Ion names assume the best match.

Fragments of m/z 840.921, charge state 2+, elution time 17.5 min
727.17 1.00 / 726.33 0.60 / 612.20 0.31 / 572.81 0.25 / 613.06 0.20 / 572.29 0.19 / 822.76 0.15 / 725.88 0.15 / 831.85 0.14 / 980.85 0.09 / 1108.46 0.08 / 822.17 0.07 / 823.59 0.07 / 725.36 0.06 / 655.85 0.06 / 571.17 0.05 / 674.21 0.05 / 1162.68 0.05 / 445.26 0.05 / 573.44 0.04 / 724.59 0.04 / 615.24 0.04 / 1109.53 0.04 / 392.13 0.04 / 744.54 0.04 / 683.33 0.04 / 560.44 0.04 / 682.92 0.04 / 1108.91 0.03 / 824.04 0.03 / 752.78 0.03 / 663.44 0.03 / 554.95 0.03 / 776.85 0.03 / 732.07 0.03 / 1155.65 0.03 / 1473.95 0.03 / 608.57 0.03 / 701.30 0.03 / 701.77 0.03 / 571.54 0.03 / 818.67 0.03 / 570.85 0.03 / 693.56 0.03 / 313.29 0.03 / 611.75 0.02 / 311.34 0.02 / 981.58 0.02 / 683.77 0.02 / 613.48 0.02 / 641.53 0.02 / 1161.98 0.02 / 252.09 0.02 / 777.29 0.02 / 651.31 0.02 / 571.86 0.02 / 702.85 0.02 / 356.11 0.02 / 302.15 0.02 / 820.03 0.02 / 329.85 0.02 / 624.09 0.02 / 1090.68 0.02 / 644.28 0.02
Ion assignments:
392.13 y4
1108.46 y11
554.95 y11 2+
445.26 b4
701.30 b6 +KK
831.85 parent-H2O 2+
Shortlist:
1. VTDEKKESATAESASK - 0.90
Chemical formula: C68H117N19O30
Calculated monoisotopic mass: 1679.8214 Da
Matched intensity: 7%
Bonds covered: 4 of 15
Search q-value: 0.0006

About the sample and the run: Biological source: Arabidopsis thaliana. The digest was prepared with trypsin. MS2 spectra: CID, acquired on Orbitrap Fusion. Expect fragment mass errors of up to 0.5 m/z.